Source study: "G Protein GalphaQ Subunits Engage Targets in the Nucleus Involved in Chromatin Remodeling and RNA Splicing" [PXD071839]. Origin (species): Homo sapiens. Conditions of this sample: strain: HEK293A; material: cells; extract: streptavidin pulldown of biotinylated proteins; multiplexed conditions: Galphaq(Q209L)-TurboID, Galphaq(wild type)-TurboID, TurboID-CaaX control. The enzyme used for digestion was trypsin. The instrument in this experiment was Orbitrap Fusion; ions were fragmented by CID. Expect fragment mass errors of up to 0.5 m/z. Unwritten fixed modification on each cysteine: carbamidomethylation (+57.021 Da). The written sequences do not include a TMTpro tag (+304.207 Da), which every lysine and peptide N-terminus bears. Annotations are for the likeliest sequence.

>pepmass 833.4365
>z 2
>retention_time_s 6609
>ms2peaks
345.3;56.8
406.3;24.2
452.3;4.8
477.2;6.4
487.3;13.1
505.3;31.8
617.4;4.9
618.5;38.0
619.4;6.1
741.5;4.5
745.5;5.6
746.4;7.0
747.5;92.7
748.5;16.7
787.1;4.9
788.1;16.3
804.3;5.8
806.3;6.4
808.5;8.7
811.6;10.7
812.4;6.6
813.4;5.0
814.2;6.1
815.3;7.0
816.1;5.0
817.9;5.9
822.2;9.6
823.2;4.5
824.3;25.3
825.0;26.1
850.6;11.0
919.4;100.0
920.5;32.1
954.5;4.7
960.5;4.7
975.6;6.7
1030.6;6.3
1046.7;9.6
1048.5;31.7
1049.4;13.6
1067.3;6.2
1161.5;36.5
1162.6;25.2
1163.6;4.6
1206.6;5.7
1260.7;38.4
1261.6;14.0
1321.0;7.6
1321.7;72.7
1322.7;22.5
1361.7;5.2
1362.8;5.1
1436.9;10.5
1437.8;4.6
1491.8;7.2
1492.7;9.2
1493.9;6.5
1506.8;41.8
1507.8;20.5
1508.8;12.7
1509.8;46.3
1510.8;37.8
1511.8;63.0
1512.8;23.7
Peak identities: 345.3 y3 +GLR, 919.4 y8, 1048.5 y9 +E, 1161.5 y10 +I, 1260.7 y11 +V, 406.3 b1 +T, 505.3 b2 +V, 618.5 b3 +I, 747.5 b4 +E, 975.6 b6 +PM, 1046.7 b7 +A, 1206.6 b8 +C, 1321.7 b9 +D, 1491.8 b11 +GL, 1030.6 y9-H2O, 487.3 b2-H2O, 1361.7 b10-NH3, 824.3 precursor-H2O++, 619.4 b3 isotope, 748.5 b4 isotope, 920.5 y8 isotope, 1049.4 y9 isotope, 1162.6 y10 isotope, 1261.6 y11 isotope, 1322.7 b9 isotope, 1362.8 b10-NH3 isotope
Peptide matches:
1) TVIEPMACDGLR | 99%
PTMs: only the fixed ones
Mass error: +2.0 ppm
Matched intensity: 61%
Bond coverage: 9 of 11
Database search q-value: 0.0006
Source protein: Plasma membrane calcium-transporting ATPase 4 (ATP2B4, P23634)
Location: 625-636
Neutral mass: 1664.858 Da
Order taken from the database: P5-M6, G10-L11